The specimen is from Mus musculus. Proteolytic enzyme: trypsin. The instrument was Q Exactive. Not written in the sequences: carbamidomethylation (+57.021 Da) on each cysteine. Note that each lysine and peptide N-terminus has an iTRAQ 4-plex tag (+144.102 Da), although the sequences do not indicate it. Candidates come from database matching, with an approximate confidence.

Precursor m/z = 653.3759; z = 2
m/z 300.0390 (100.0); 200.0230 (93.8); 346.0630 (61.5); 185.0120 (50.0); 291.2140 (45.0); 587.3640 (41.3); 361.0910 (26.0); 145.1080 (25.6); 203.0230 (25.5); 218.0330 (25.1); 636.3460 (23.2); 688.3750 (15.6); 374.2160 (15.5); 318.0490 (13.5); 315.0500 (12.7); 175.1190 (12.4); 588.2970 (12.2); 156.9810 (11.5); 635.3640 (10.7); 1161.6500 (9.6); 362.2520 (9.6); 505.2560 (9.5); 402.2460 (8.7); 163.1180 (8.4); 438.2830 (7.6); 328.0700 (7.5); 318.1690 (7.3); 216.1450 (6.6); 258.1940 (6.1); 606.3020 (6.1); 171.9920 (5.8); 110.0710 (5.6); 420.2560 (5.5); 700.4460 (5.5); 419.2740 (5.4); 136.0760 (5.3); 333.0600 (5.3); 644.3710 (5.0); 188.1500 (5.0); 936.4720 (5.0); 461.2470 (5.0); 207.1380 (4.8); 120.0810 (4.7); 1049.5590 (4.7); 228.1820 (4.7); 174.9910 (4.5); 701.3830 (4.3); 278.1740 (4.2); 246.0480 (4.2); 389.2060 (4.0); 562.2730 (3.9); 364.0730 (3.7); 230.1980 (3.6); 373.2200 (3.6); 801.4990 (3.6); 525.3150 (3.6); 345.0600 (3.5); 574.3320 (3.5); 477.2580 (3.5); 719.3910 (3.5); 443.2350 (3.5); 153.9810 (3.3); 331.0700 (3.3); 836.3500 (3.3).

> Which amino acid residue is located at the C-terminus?
Lysine, i.e. K.

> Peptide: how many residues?
10 residues in total.

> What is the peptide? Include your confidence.
ATGMTLPAQK
Assignment confidence: 0.99
Also possible: n/a

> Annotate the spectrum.
145.1080 intact tag, 188.1500 a(1), 216.1450 b(1), 291.2140 y(1), 374.2160 b(3), 402.2460 y(2)-NH3, 419.2740 y(2), 443.2350 internal-MTLP, 477.2580 a(4), 505.2560 b(4), 587.3640 y(4), 588.2970 b(5)-H2O, 606.3020 b(5), 644.3710 precursor-H2O^2, 700.4460 y(5), 701.3830 b(6)-H2O, 719.3910 b(6), 801.4990 y(6)

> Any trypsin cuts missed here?
No missed cleavages.

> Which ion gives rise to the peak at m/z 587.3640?
The annotation at m/z 587.3640 is y(4), which stands for the last 4 residues (PAQK), charge 1+.

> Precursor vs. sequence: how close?
The calculated m/z equals 653.3756; accordingly, the error equals +0.5 ppm.